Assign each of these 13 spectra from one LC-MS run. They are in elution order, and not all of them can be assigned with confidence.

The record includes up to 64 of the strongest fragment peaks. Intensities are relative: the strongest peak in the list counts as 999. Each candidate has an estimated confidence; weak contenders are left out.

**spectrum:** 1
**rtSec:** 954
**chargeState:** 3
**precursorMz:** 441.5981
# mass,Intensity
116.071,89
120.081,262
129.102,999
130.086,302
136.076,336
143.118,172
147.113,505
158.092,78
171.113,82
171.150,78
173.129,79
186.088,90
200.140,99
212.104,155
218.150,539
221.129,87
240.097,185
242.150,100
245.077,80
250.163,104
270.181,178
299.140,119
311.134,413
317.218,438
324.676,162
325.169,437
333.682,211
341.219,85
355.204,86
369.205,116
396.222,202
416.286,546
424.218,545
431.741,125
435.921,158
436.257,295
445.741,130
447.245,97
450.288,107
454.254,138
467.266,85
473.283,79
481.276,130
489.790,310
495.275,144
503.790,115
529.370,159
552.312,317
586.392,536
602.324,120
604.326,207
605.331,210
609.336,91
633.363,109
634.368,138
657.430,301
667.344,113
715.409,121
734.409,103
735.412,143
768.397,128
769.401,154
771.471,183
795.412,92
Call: QE[Dehydrated]ALKNAGIVVAK
Posterior probability: 85%
Assigned peaks: 129.102 [y1-18]; 416.286 [y4]; 424.218 [b4]; 218.150 [y2]; 586.392 [y6]; 147.113 [y1]; 317.218 [y3]; 325.169 [b6-17^2+]; 311.134 [b3]; 552.312 [b5]; 130.086 [y1-17]; 657.430 [y7]; 333.682 [b6^2+]; 396.222 [a4]; 240.097 [b2]; 771.471 [y8]; 270.181 [GIV internal]; 143.118 [GI-28 internal]; 324.676 [b6-18^2+]; 529.370 [y5]; 435.921 [parent-17^3+]; 212.104 [a2]; 495.275 [b10-17^2+]; 454.254 [b9^2+]; 445.741 [b9-17^2+]; 503.790 [b10^2+]; 450.288 [y9^2+]; 242.150 [AGI internal]; 200.140 [y2-18]; 186.088 [NA internal]; 341.219 [AGIV internal]; 171.113 [GI internal]; 158.092 [NA-28 internal]

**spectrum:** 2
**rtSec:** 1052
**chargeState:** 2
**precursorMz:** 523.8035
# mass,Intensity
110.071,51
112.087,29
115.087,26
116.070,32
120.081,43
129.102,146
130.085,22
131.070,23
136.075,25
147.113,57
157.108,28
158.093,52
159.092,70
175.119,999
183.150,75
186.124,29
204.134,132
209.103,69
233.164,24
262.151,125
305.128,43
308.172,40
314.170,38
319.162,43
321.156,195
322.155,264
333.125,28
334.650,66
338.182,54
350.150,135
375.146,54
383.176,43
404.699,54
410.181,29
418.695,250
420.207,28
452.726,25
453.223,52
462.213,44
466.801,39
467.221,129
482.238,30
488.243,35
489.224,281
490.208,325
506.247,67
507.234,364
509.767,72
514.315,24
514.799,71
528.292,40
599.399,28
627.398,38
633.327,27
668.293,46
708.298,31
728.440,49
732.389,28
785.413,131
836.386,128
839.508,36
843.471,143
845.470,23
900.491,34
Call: unidentified

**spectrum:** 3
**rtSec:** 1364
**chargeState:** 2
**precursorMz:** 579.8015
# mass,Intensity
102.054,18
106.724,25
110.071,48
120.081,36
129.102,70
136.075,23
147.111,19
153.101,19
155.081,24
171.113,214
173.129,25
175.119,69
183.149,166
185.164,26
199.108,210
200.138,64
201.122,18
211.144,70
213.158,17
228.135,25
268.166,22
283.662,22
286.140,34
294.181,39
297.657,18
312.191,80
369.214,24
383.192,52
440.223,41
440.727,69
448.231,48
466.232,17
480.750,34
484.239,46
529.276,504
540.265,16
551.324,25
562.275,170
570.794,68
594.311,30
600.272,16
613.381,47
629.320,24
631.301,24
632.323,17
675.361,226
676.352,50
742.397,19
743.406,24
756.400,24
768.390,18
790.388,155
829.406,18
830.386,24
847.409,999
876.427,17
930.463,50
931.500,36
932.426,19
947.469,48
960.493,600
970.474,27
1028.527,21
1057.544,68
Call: TPLGDINC[Propionamide]VR
Posterior probability: 75%
Assigned peaks: 847.409 [y7]; 960.493 [y8]; 529.276 [y9^2+]; 675.361 [y5]; 171.113 [a2]; 199.108 [b2]; 562.275 [y4]; 183.149 [PL-28 internal]; 790.388 [y6]; 312.191 [b3]; 211.144 [PL internal]; 175.119 [y1]; 570.794 [parent-18^2+]; 1057.544 [y9]; 200.138 [IN-28 internal]; 383.192 [PLGD internal]; 448.231 [y3]; 484.239 [b5]; 294.181 [b3-18]; 480.750 [y8^2+]; 286.140 [LGD internal]; 228.135 [IN internal]; 830.386 [y7-17]; 369.214 [b4]; 268.166 [PLG internal]; 829.406 [y7-18]; 466.232 [b5-18]

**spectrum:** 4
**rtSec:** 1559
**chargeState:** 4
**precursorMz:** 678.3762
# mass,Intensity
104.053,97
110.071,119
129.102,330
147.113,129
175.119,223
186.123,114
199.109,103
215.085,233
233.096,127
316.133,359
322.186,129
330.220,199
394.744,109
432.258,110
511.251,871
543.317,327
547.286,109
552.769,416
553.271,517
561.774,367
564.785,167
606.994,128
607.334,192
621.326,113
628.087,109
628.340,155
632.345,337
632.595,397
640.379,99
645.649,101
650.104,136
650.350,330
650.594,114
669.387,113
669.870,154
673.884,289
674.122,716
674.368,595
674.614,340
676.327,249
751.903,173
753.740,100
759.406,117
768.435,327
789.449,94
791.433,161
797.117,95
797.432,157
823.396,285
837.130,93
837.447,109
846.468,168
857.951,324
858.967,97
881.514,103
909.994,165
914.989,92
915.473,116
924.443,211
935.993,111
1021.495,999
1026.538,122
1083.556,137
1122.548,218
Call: RILEQAGINPDIRTGQLTDEQLTK picked at isotope +1
Posterior probability: 50%
Assigned peaks: 129.102 [y1-18]; 768.435 [b7]; 857.951 [y15^2+]; 751.903 [y13^2+]; 147.113 [y1]; 1026.538 [y19-18^2+]; 432.258 [b8-18^2+]; 881.514 [b8]; 640.379 [b5]; 789.449 [b14^2+]; 914.989 [y16^2+]

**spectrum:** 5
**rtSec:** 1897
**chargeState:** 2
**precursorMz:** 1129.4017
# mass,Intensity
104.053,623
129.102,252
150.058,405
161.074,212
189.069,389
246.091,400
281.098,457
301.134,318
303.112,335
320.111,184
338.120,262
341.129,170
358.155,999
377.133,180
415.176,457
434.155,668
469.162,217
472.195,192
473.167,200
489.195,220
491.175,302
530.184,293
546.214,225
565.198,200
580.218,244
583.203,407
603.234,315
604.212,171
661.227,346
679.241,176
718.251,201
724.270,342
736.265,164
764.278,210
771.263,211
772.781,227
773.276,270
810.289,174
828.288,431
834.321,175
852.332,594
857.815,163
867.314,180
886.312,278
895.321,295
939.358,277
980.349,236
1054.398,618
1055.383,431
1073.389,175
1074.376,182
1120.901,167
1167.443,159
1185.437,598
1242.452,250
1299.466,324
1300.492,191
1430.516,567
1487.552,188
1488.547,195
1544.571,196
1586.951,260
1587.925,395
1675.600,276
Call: KSC[Propionamide]SCGSGASDMGGMGGMGGMGMM
Posterior probability: 60%
Assigned peaks: 104.053 [imm M]; 1054.398 [b11]; 1185.437 [b12]; 852.332 [b9]; 1430.516 [b15]; 281.098 [y2]; 828.288 [y9]; 583.203 [y6]; 150.058 [y1]; 246.091 [MGG internal]; 189.069 [MG internal]; 724.270 [b7]; 303.112 [GGMG internal]; 1299.466 [b14]; 895.321 [b20^2+]; 886.312 [b20-18^2+]; 939.358 [b10]; 1675.600 [b18]; 773.276 [b17^2+ isotope]; 338.120 [y3]; 1242.452 [b13]; 580.218 [b5]; 980.349 [b22-18^2+]; 772.781 [b17^2+]; 469.162 [y4]; 161.074 [MG-28 internal]; 771.263 [y8]; 764.278 [b8-17]; 1544.571 [b17]; 1488.547 [b16 isotope]; 1487.552 [b16]; 320.111 [y3-18]; 377.133 [MGGM internal]; 1073.389 [y12]; 834.321 [b9-18]; 1120.901 [parent-17^2+]; 857.815 [b19-18^2+]; 1167.443 [b12-18]

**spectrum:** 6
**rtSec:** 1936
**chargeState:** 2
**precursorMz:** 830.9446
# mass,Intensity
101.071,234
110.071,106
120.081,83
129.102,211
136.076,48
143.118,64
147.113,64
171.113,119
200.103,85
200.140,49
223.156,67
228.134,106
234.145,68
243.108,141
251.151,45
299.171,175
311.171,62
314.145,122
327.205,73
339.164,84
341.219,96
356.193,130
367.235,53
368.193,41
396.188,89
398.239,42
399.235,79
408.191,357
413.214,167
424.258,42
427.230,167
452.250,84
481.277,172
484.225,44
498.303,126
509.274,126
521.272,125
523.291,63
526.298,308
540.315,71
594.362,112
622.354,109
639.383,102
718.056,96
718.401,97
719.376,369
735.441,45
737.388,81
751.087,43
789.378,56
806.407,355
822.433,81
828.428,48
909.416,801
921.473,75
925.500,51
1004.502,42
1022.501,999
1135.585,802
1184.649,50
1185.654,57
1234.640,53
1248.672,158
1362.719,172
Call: VAQNLLLCSPTLC[Propionamide]SK
Posterior probability: 90%
Assigned peaks: 1022.501 [y9]; 1135.585 [y10]; 909.416 [y8]; 719.376 [y6]; 408.191 [y3]; 806.407 [y7]; 526.298 [b5]; 101.071 [imm Q]; 129.102 [y1-18]; 299.171 [b3]; 1362.719 [y12]; 413.214 [b4]; 427.230 [AQNL internal]; 1248.672 [y11]; 243.108 [QN internal]; 356.193 [QNL internal]; 509.274 [b5-17]; 498.303 [a5]; 521.272 [y4]; 314.145 [AQN internal]; 171.113 [b2]; 622.354 [b6-17]; 228.134 [NL internal]; 639.383 [b6]; 341.219 [NLL internal]; 396.188 [b4-17]; 200.103 [AQ internal]; 822.433 [parent-17^2+]; 234.145 [y2]; 143.118 [a2]; 147.113 [y1]; 789.378 [y7-17]; 200.140 [NL-28 internal]; 735.441 [b7-17]

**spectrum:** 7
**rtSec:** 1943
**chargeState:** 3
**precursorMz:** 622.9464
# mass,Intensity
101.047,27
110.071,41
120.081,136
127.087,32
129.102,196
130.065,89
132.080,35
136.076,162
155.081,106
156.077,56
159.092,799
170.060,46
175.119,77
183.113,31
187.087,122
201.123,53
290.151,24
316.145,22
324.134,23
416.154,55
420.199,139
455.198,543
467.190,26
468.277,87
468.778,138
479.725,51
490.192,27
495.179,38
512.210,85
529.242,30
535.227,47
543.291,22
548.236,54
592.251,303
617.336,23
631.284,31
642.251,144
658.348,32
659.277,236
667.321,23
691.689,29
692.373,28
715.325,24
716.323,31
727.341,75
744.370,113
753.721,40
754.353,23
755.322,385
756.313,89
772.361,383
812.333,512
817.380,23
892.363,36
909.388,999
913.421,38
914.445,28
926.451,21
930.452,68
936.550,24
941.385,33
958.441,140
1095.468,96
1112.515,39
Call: DKN[Ammonia-loss]GNFIWPGYGDNMR
Posterior probability: 35%
Alternative assignments: DKNGN[Ammonia-loss]FIWPGYGDNMR (35%)
Positional isomers that this scan does not fully resolve.
Assigned peaks, assuming the first: 909.388 [y8]; 159.092 [imm W]; 455.198 [y8^2+]; 812.333 [y7]; 755.322 [y6]; 772.361 [b7]; 592.251 [y5]; 659.277 [b6]; 136.076 [imm Y]; 642.251 [b6-17]; 958.441 [b8]; 420.199 [y3]; 120.081 [imm F]; 744.370 [a7]; 155.081 [PG internal]; 1095.468 [y9]; 512.210 [b5]; 175.119 [y1]; 930.452 [a8]; 416.154 [N[Ammonia-loss]GNF internal]; 548.236 [y9^2+]; 479.725 [b8^2+]; 535.227 [y4]; 1112.515 [b10]; 495.179 [b5-17]; 892.363 [y8-17]; 127.087 [PG-28 internal]; 631.284 [a6]; 490.192 [PGYGD internal]; 754.353 [b7-18]

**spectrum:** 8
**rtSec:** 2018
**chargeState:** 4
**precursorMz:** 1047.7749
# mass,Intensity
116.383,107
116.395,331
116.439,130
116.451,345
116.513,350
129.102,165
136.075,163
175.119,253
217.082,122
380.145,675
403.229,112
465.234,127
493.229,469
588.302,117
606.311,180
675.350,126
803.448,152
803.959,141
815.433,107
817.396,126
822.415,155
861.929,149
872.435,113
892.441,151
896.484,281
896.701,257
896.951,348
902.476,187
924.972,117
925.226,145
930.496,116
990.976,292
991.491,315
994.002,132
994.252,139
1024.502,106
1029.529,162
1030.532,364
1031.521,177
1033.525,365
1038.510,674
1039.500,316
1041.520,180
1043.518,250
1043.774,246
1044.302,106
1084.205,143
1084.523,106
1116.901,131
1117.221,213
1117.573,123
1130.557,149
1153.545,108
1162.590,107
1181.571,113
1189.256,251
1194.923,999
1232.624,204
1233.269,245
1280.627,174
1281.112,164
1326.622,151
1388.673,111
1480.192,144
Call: SEYILPHVDGYLKLGQDYDC[Propionamide]SDIHLAVNSRPTWRR
Posterior probability: 30%
Assigned peaks: 1194.923 [y30^3+]; 380.145 [b3]; 493.229 [b4]; 1039.500 [b27^3+]; 175.119 [y1]; 1043.518 [parent-17^4+]; 1043.774 [parent-17^4+ isotope]; 1232.624 [y31^3+]; 606.311 [b5]; 1280.627 [y21^2+]; 136.075 [imm Y]; 822.415 [b7-18]; 803.448 [y13^2+]; 1130.557 [y18^2+]; 1116.901 [y28^3+]; 465.234 [a4]; 217.082 [b2]; 588.302 [b5-18]; 1162.590 [y29^3+]

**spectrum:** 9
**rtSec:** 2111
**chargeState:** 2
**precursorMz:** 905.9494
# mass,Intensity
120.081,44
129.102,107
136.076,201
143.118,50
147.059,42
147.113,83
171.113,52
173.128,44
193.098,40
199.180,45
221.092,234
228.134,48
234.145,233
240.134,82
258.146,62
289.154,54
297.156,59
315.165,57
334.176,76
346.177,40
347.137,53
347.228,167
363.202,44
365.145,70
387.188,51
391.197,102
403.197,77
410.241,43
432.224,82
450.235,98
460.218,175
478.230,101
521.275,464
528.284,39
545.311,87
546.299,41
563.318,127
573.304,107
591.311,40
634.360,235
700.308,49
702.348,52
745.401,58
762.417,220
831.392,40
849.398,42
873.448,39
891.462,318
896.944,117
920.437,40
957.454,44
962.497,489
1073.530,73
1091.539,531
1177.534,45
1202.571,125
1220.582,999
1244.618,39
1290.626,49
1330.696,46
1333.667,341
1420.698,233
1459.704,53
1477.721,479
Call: YGIGSIEEAEQLC[Propionamide]LSK
Posterior probability: 90%
Assigned peaks: 1220.582 [y10]; 1091.539 [y9]; 962.497 [y8]; 1477.721 [y13]; 521.275 [y4]; 1333.667 [y11]; 891.462 [y7]; 634.360 [y5]; 221.092 [b2]; 234.145 [y2]; 1420.698 [y12]; 762.417 [y6]; 136.076 [imm Y]; 460.218 [b5-18]; 347.228 [y3]; 563.318 [a6]; 1202.571 [y10-18]; 896.944 [parent-18^2+]; 129.102 [y1-18]; 573.304 [b6-18]; 391.197 [b4]; 478.230 [b5]; 450.235 [a5]; 147.113 [y1]; 240.134 [IGS-18 internal]; 334.176 [b3]; 1073.530 [y9-18]; 258.146 [IGS internal]; 315.165 [GIGS internal]; 1459.704 [y13-18]; 702.348 [b7-18]; 171.113 [GI internal]; 387.188 [GSIE internal]; 143.118 [GI-28 internal]; 1290.626 [b12]; 228.134 [GIG internal]; 1177.534 [b11]; 363.202 [a4]; 849.398 [b8]; 831.392 [b8-18]; 193.098 [a2]; 591.311 [b6]; 920.437 [b9]; 873.448 [y7-18]

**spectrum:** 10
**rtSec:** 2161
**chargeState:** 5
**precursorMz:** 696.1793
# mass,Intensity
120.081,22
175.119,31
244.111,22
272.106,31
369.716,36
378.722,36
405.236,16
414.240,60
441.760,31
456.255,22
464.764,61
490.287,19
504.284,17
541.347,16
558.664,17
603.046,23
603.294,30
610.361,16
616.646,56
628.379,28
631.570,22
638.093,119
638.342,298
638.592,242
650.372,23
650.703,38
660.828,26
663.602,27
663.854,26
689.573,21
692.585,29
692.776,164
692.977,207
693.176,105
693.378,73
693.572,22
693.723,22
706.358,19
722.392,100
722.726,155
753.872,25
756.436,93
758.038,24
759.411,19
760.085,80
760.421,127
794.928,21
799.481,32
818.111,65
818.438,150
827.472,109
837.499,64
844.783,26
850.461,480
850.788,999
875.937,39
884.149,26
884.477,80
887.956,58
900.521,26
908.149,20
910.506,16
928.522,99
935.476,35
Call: LRITGSQATPC[Propionamide]ISEFSLFRQPAGAVRPSIFR
Posterior probability: 25%
Assigned peaks: 850.788 [y22^3+ isotope]; 850.461 [y22^3+]; 692.977 [parent-17^5+ isotope]; 692.776 [parent-17^5+]; 722.726 [y19^3+ isotope]; 818.438 [y21^3+ isotope]; 760.421 [y20^3+ isotope]; 827.472 [b8]; 693.176 [parent-17^5+ 2nd isotope]; 722.392 [y19^3+]; 928.522 [b9]; 756.436 [b7]; 760.085 [y20^3+]; 693.378 [y18^3+]; 818.111 [y21^3+]; 464.764 [b9^2+]; 414.240 [b8^2+]; 650.703 [y17^3+ isotope]; 369.716 [b7-18^2+]; 378.722 [b7^2+]; 799.481 [a8]; 175.119 [y1]; 692.585 [parent-18^5+]; 628.379 [b6]; 844.783 [b23^3+]; 900.521 [a9]; 650.372 [y17^3+]; 456.255 [b9-17^2+]; 120.081 [imm F]; 610.361 [b6-18]; 910.506 [b9-18]; 405.236 [b8-18^2+]; 541.347 [b5]

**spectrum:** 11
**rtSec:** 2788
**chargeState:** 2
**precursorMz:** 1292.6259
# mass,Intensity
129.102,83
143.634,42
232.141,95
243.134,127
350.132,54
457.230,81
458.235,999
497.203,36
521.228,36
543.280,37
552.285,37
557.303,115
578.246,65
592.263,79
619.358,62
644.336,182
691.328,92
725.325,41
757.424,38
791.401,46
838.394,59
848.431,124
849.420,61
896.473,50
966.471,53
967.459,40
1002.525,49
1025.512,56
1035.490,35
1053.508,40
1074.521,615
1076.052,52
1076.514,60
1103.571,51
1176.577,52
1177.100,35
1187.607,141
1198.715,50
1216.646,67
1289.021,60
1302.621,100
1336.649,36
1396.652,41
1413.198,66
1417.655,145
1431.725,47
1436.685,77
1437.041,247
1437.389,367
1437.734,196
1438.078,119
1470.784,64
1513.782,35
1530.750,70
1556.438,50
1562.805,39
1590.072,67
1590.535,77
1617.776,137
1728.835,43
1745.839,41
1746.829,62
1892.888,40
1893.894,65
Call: IEVDYAFQSLDDLPEGFSVPEGR picked at isotope +1
Posterior probability: 99%
Assigned peaks: 458.235 [y4]; 1074.521 [y10]; 644.336 [y6]; 1417.655 [y13]; 1187.607 [y11]; 1617.776 [y15]; 243.134 [b2]; 848.431 [y8]; 557.303 [y5]; 1302.621 [y12]; 232.141 [y2]; 691.328 [b6]; 457.230 [b4]; 1530.750 [y14]; 1893.894 [y17 isotope]; 1746.829 [y16 isotope]; 838.394 [b7]; 350.132 [DYA internal]; 966.471 [b8]; 791.401 [y7]; 1728.835 [y16-17]; 1745.839 [y16]; 1892.888 [y17]; 497.203 [DYAF internal]; 1035.490 [b9-18]

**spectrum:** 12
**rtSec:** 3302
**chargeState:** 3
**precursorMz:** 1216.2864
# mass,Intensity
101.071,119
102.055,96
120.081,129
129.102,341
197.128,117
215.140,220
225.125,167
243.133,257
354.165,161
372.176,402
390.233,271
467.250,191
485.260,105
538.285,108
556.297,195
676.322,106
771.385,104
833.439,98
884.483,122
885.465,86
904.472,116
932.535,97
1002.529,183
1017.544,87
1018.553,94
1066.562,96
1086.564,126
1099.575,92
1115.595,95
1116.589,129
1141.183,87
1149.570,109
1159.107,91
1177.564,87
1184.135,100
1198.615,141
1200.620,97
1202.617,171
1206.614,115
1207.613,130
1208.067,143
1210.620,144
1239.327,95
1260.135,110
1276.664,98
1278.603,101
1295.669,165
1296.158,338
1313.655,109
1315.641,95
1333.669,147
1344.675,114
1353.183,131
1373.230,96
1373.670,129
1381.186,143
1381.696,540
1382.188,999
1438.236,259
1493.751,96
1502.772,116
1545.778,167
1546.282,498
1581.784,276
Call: ELELASQLGDADSSVQ[Deamidated]LGELWKEELANTLDSVGK picked at isotope +1
Posterior probability: 70%
Alternative assignments: ELELASQLGDADSSVQLGELWKEELANTLDSVGK picked at isotope +2 (20%)
The 1 Da shift has two readings: isotope or deamidation.
Assigned peaks, assuming the first: 1382.188 [y26^2+ isotope]; 1381.696 [y26^2+]; 1546.282 [y29^2+ isotope]; 372.176 [b3]; 129.102 [y1-18]; 390.233 [y4]; 1438.236 [y27^2+]; 243.133 [b2]; 215.140 [a2]; 556.297 [b5]; 467.250 [b4-18]; 1202.617 [y22^2+]; 225.125 [b2-18]; 1545.778 [y29^2+]; 1295.669 [y24^2+]; 354.165 [b3-18]; 1353.183 [y25^2+]; 884.483 [b8]; 101.071 [imm Q]; 904.472 [y9]; 1260.135 [y23^2+]; 538.285 [b5-18]; 485.260 [b4]; 771.385 [b7]; 833.439 [y8]; 102.055 [a1]; 1493.751 [y28-17^2+]; 1115.595 [y20^2+]; 1018.553 [y10 isotope]; 1159.107 [y21^2+]; 1177.564 [b22-17^2+]; 1017.544 [y10]

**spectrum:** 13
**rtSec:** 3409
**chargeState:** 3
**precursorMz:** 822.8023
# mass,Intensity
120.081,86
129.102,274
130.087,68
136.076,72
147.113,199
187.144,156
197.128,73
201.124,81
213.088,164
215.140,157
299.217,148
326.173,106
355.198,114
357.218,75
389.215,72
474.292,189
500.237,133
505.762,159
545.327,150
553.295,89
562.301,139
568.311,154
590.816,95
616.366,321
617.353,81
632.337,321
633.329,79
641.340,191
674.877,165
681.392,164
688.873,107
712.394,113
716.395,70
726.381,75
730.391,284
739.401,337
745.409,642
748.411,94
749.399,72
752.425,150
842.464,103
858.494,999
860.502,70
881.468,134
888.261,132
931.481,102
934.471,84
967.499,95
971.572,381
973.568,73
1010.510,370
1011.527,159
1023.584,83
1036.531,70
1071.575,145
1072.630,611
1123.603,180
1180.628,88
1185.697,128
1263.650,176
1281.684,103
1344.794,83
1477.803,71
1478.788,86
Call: [Delta:H(2)C(2)]-ADINKIAEELGTLTILEAADLVK
Posterior probability: 50%
Assigned peaks: 858.494 [y8]; 745.409 [y7]; 1072.630 [y10]; 971.572 [y9]; 1010.510 [b9]; 739.401 [b14-18^2+]; 616.366 [y6]; 632.337 [b12-18^2+]; 129.102 [y1-18]; 147.113 [y1]; 641.340 [b12^2+]; 474.292 [y4]; 1123.603 [b10]; 1263.650 [b12-18]; 213.088 [b2]; 681.392 [b6]; 505.762 [b9^2+]; 215.140 [TL internal]; 187.144 [TL-28 internal]; 568.311 [b5]; 545.327 [y5]; 752.425 [b7]; 562.301 [b10^2+]; 881.468 [b8]; 1185.697 [y11]; 688.873 [b13-18^2+]; 326.173 [b3]; 1281.684 [b12]; 590.816 [b11^2+]; 748.411 [b14^2+]; 553.295 [b10-18^2+]; 1180.628 [b11]; 1478.788 [b14-17]; 197.128 [TL-18 internal]; 1477.803 [b14-18]; 130.087 [y1-17]

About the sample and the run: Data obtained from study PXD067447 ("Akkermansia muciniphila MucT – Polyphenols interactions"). Organism of origin: Akkermansia muciniphila ATCC BAA-835. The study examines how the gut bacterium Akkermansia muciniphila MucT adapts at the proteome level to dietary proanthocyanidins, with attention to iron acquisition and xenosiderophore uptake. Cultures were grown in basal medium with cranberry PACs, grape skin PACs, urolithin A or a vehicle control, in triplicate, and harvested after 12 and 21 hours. The sample: strain: MucT (ATCC BAA-835); material: cells; medium: basal medium; treatment: vehicle control; time: 12 h. The digestion used trypsin. The instrument in this experiment was Orbitrap Exploris 480; ions were fragmented by HCD.